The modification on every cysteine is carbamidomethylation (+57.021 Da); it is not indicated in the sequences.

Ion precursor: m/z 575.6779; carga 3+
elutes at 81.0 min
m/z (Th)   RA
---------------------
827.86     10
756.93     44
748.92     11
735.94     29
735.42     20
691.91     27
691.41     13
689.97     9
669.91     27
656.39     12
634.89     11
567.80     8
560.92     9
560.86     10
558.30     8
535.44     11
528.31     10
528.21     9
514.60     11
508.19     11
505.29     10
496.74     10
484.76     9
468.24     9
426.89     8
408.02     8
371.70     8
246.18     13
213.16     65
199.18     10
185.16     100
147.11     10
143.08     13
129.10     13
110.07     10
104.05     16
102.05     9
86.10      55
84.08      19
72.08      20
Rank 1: LVMAIIRPDK(carb)LADVK
Probability correct: 0.35
Neutral mass: 1724.012 Da
Annotation: 72.08 immonium V; 84.08 immonium K-NH3; 86.10 immonium L/I; 104.05 immonium M; 129.10 y1-H2O; 147.11 y1; 185.16 a2; 213.16 b2; 246.18 y2; 505.29 b9^2+; 528.31 b5; 691.41 y12^2+; 756.93 y13^2+

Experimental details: This sample is of Haloferax mediterranei ATCC 33500 origin. Recorded for this sample: strain: R-4 (ATCC 33500); material: membrane fraction (detergent micelles); genotype: wild type; treatment: anaerobic with 50 mM nitrate (denitrifying); time: 6 days anaerobic incubation; medium: 20% salt water with 0.5% yeast extract; extract: Triton X-100 solubilised membrane proteins; method: reversed-phase peptide LC, positive ESI QTOF, Auto MS/MS. The peptides result from digestion with trypsin. Ion dissociation was performed by CID.